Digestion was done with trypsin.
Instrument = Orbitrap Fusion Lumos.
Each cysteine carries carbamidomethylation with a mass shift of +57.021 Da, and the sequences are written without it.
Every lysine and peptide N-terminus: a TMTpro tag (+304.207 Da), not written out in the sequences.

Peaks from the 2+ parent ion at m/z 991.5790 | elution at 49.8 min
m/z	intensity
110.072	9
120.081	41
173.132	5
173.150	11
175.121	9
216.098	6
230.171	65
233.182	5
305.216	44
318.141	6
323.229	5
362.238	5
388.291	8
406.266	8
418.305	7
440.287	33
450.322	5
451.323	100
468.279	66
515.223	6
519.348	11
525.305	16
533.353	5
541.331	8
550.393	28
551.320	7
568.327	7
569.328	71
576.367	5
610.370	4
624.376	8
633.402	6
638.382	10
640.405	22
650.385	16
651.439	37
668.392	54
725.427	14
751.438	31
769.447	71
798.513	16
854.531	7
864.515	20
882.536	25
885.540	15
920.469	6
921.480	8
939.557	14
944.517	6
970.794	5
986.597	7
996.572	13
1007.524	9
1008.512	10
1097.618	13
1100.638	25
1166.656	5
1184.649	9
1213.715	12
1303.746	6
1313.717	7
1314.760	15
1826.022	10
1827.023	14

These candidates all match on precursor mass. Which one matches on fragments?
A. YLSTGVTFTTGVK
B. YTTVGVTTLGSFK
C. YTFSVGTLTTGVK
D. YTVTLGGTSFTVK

The answer is YTVTLGGTSFTVK, option D.

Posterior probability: 0.99
Peak assignments: 451.323: y1 | 569.328: b2 | 769.447: b4 | 468.279: b1 | 668.392: b3 | 305.216: cleaved tag | 120.081: Imm-F | 651.439: y3 | 440.287: a1 | 751.438: b4-H2O | 550.393: y2 | 882.536: b5 | 1100.638: y8 | 640.405: a3 | 864.515: b5-H2O | 798.513: y4 | 650.385: b3-H2O | 1314.760: y10 | 885.540: y5 | 939.557: b6 | 996.572: b7 | 1097.618: b8 | 1213.715: y9 | 1184.649: b9 | 541.331: a2 | 854.531: a5 | 986.597: y6 | 551.320: b2-H2O | 1313.717: b10-H2O | 216.098: internal-GGT | 533.353: y2-NH3 | 1166.656: b9-H2O